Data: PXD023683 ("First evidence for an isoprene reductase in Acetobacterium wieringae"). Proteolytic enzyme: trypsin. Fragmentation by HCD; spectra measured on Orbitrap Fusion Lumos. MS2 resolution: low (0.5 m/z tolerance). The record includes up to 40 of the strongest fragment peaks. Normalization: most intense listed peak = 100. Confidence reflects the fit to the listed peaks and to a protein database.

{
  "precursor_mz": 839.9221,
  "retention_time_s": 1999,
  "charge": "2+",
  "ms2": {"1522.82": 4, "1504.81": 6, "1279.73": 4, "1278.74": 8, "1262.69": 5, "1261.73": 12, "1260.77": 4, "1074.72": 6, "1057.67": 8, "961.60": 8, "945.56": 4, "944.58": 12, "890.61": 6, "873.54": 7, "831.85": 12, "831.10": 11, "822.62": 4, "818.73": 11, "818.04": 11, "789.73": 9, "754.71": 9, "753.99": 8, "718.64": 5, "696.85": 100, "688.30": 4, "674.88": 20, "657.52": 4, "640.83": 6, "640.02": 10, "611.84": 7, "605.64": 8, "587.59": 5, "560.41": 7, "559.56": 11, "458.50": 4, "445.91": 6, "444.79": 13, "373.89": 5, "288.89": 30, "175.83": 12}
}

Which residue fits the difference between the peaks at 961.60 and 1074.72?
The observed gap, 113.12, agrees with the residue mass of leucine or isoleucine (L/I), 113.08.

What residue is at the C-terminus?
That is arginine (R).

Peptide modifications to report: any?
None to report.

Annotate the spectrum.
444.79 y3, 559.56 y4, 961.60 y8, 1074.72 y9, 1278.74 y11, 640.02 y11^2, 696.85 y12^2, 753.99 y13^2, 458.50 b5, 605.64 b6, 718.64 b7, 1504.81 b14, 657.52 y5-NH3, 944.58 y8-NH3, 1057.67 y9-NH3, 1260.77 y11-H2O, 1261.73 y11-NH3, 587.59 b6-H2O, 789.73 b8 or y6, 831.10 parent-H2O^2, 945.56 y8-NH3 M+1, 1262.69 y11-NH3 M+1, 1279.73 y11 M+1

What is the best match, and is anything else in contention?
TADIGFLATDDDIRR (0.99)

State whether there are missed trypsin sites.
Missed cleavage count: 1; located after R14.